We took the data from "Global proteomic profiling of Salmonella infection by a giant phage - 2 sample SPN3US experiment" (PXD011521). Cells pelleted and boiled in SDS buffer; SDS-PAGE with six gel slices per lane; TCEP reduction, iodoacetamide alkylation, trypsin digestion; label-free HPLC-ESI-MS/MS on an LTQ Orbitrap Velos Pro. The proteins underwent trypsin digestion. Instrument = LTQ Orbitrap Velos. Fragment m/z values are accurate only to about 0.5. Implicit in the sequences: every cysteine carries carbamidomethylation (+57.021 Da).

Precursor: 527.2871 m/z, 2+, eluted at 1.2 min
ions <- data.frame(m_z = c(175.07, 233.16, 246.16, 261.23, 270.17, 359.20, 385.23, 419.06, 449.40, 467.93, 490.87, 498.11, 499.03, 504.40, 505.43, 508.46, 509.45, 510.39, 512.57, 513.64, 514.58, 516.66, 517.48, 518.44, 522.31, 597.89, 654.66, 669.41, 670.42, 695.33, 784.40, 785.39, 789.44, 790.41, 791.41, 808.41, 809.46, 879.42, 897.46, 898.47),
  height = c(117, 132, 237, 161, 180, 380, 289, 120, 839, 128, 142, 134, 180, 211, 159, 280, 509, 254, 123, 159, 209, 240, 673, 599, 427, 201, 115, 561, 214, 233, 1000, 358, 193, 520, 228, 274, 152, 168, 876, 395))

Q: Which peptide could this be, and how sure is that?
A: GVLDFYIAR, probability 0.99

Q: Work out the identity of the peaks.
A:
175.07: y1+
246.16: y2+
270.17: b3+
359.20: y3+
385.23: b4+
449.40: y7++
499.03: y8++
522.31: y4+
669.41: y5+
670.42: y5+ isotope
695.33: b6+
784.40: y6+
785.39: y6+ isotope
790.41: b7-H2O+
791.41: b7-H2O+ isotope
808.41: b7+
809.46: b7+ isotope
879.42: b8+
897.46: y7+
898.47: y7+ isotope

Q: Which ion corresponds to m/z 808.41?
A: That peak, m/z 808.41, is b7+: the first 7 residues (GVLDFYI), charge 1+.